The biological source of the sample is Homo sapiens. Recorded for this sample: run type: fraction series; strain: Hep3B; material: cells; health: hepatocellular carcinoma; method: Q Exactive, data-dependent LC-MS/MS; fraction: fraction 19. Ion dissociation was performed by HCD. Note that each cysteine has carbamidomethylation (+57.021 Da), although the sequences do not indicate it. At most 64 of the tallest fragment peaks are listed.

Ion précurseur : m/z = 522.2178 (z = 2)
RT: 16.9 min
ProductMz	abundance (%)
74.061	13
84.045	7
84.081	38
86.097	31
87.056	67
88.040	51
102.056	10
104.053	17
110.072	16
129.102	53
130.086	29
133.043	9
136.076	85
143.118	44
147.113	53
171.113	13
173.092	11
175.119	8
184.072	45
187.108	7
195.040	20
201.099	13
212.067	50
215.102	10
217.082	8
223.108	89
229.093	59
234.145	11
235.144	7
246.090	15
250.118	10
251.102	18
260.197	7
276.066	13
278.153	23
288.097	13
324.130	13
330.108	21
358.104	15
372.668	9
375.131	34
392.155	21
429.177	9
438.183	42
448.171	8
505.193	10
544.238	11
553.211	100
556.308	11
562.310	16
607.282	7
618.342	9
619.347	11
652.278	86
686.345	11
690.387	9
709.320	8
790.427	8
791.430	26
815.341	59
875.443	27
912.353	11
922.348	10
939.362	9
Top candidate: NNYVDCMK
Probability: 99%
Modified residues: only the fixed ones
Precursor mass error: -0.1 ppm
Share of listed intensity explained: 59%
Bond coverage: 6 of 7
Protein match: DNA-dependent protein kinase catalytic subunit (PRKDC, P78527)
Protein positions: 1737-1744
Protein's organism: Homo sapiens
Order not shown by the fragments: none
Fragment matches: 147.11 [y1] | 278.15 [y2] | 438.18 [y3] | 553.21 [y4] | 652.28 [y5] | 815.34 [y6] | 229.09 [b2] | 392.16 [b3] | 129.10 [y1-H2O] | 130.09 [y1-NH3] | 912.35 [y7-NH3] | 212.07 [b2-NH3] | 375.13 [b3-NH3] | 87.06 [a1] | 201.10 [a2] | 187.11 [internal VD-CO] | 215.10 [internal VD] | 276.07 [internal DC] | 84.08 [K-NH3 immonium] | 88.04 [D immonium] | 104.05 [M immonium] | 133.04 [C(cam) immonium] | 136.08 [Y immonium]